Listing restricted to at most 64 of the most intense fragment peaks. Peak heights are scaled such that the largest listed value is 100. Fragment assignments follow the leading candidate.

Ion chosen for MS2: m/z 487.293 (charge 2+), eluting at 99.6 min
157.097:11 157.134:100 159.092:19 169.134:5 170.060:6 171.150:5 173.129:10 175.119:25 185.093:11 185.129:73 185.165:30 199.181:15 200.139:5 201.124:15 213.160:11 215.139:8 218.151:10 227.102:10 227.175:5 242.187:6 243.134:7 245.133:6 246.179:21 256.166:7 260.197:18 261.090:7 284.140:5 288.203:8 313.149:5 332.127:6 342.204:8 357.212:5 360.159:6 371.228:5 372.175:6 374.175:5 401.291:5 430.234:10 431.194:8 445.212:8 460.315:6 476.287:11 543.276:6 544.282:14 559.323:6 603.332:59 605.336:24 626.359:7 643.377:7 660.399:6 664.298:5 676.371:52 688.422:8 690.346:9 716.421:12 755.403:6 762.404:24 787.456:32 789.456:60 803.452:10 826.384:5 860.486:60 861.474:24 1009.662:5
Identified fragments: 157.13 -> a2 | 185.13 -> b2 | 246.18 -> y2 | 256.17 -> int ALA | 261.09 -> int EM | 332.13 -> int AEM | 360.16 -> int EMV | 431.19 -> int AEMV | 445.21 -> int LAEM | 476.29 -> y4 | 605.34 -> y5 | 676.37 -> y6 | 789.46 -> y7 | 860.49 -> y8
Proposed peptide: LALAEMVVK, probability 0.99
Mods: none; Intensity explained: 44%; Cleavages seen: 6 of 8; Species: Aquifex aeolicus; Precursor neutral mass: 972.571 Da; Residues the ladder does not order: M6-V7, V8-K9

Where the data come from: The sample analysed here came from Aquifex aeolicus. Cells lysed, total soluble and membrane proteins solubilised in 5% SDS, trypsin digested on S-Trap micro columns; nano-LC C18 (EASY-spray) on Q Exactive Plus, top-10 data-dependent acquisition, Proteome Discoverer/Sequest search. Sample details: strain: VF5; material: cells; medium: SME mineral medium with thiosulfate under H2/CO2; time: late exponential phase; extract: total protein extract (5% SDS), S-Trap digestion. The proteins had been digested by trypsin. Fragmentation by HCD.